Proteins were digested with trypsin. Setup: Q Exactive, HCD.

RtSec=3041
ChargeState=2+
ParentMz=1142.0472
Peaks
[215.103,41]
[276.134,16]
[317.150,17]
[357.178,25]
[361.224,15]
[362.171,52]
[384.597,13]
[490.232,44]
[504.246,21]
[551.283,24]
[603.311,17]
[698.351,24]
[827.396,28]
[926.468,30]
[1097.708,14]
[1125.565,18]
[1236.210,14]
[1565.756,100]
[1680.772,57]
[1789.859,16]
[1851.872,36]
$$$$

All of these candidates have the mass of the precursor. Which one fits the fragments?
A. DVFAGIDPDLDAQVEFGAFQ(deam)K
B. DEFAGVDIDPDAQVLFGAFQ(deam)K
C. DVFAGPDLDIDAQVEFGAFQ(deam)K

A
The matched b and y ions number 12 for A, 3 for B and 9 for C.

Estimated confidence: probable, 95%
Labelled peaks:
215.103	b2+
276.134	internal FAG
357.178	internal QVE
362.171	b3+
490.232	b5+
504.246	internal QVEF
551.283	y5+
603.311	b6+
698.351	y6+
827.396	y7+
926.468	y8+
1125.565	y10+
1565.756	y14+
1680.772	y15+
1789.859	b17+